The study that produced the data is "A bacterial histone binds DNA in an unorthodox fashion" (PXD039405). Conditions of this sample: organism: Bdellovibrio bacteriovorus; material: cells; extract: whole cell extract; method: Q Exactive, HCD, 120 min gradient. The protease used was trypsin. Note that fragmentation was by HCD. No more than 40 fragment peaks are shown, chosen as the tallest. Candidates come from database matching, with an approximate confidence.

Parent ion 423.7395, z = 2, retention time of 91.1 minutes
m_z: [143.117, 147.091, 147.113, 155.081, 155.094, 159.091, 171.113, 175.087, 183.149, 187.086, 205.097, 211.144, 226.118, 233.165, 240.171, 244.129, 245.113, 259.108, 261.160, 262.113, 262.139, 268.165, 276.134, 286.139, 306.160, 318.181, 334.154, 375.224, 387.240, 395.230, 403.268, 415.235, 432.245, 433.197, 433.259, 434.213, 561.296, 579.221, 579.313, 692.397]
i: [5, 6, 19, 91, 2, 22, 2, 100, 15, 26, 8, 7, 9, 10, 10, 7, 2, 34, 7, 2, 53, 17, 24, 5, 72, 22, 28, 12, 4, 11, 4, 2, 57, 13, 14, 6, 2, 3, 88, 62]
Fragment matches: 147.113 (y1 +K), 262.139 (y2 +D), 375.224 (y3 +L), 432.245 (y4 +G), 579.313 (y5 +F), 692.397 (y6 +L), 395.230 (y7²⁺ +P), 155.081 (b2 +GP), 268.165 (b3 +L), 415.235 (b4 +F), 244.129 (y2-H2O), 245.113 (y2-NH3), 240.171 (a3), 387.240 (a4), 143.117 (int. GL-CO), 171.113 (int. GL), 183.149 (int. PL-CO), 205.097 (int. FG), 211.144 (int. PL), 233.165 (int. LF-CO), 261.160 (int. LF), 286.139 (int. GLD), 318.181 (int. LFG)
Proposed sequence: GPLFGLDK, probability 99%
Chemical formula: C40H63N9O11
Mass error: -0.3 ppm
Matched intensity: 58%
Cleavages seen: 7 of 7
Protein match: Lon protease (lon, A0A161PEK6)
Residues: 680-687
Organism: Bdellovibrio bacteriovorus
Order not fixed by the main ion series: none